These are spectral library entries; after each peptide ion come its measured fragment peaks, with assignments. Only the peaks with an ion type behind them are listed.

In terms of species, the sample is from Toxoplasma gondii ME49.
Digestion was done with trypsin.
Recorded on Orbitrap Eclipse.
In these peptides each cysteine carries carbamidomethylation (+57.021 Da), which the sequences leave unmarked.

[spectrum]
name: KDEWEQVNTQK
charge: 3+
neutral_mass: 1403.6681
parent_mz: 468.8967
picco 101.071: 407 Imm-Q; picco 102.055: 441 Imm-E; picco 129.102: 798 y1-H2O; picco 130.086: 221 y1-NH3; picco 147.113: 275 y1
picco 159.091: 329 Imm-W; picco 226.119: 170 b2-H2O; picco 244.129: 403 b2; picco 257.162: 170 y2-H2O; picco 258.145: 360 y2-NH3
picco 275.173: 191 y2; picco 355.163: 268 b3-H2O; picco 373.173: 307 b3; picco 376.220: 451 y3; picco 472.251: 236 y4-H2O
picco 473.238: 406 y4-NH3; picco 490.264: 999 y4; picco 541.242: 211 b4-H2O; picco 559.248: 519 b4; picco 589.332: 682 y5
picco 688.295: 499 b5; picco 700.367: 324 y6-NH3; picco 717.385: 316 y6; picco 816.354: 195 b6
Certainty: 99%

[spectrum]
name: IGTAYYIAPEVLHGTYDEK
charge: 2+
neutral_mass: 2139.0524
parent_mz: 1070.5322
picco 136.075: 272 Imm-Y; picco 227.102: 113 int(PE); picco 235.108: 132 int(AY); picco 254.150: 160 b3-H2O; picco 258.145: 100 y2-H2O
picco 272.160: 94 b3; picco 276.155: 92 y2; picco 299.138: 112 int(YY-CO); picco 325.187: 141 b4-H2O; picco 326.171: 143 int(PEV)
picco 327.133: 158 int(YY); picco 393.176: 106 int(GTAY); picco 398.171: 130 int(AYY); picco 439.256: 83 int(PEVL); picco 478.266: 112 a5
picco 488.251: 133 b5-H2O; picco 506.262: 102 b5; picco 576.314: 123 int(PEVLH); picco 651.316: 155 b6-H2O; picco 655.296: 79 y5
picco 669.320: 87 b6; picco 712.316: 411 y6; picco 831.366: 110 y7-H2O; picco 849.373: 495 y7; picco 866.434: 128 b16-H2O^2
picco 962.458: 198 y8; picco 1061.527: 149 y9; picco 1190.564: 79 y10; picco 1269.612: 174 y11-H2O; picco 1287.621: 999 y11
picco 1340.648: 124 y12-H2O; picco 1358.658: 662 y12; picco 1471.740: 382 y13; picco 1634.805: 249 y14; picco 1797.876: 104 y15
Certainty: 99%